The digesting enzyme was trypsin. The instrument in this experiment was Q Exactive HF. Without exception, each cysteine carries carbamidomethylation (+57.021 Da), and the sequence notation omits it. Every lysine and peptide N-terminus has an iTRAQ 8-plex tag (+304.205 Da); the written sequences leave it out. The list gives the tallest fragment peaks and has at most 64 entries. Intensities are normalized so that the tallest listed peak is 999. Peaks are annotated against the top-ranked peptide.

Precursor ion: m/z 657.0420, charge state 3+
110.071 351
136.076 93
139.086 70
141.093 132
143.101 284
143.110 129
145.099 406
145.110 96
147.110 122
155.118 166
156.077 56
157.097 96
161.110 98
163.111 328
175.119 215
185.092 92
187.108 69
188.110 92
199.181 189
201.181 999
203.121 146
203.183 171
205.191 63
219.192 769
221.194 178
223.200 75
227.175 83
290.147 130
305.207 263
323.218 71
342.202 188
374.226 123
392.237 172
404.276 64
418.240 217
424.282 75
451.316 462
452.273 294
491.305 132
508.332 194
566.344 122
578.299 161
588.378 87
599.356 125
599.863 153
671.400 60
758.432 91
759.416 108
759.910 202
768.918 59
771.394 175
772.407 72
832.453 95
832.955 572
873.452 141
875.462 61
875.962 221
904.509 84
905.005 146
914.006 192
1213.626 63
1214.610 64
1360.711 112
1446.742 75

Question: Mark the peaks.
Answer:
451.316 → y(1)
566.344 → y(2)
599.863 → y(5)++
759.416 → y(8)++
452.273 → b(1)
599.356 → b(2)
771.394 → b(4)
759.910 → b(8)++
491.305 → y(3)-NH3++
424.282 → a(1)

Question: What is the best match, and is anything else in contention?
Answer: FFGDAEKDK
Reliability: 0.99

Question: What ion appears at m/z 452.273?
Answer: The signal at m/z 452.273 is annotated b(1): the first residue (F), charge 1+.

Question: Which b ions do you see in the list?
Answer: b1, b2, b4 and b8.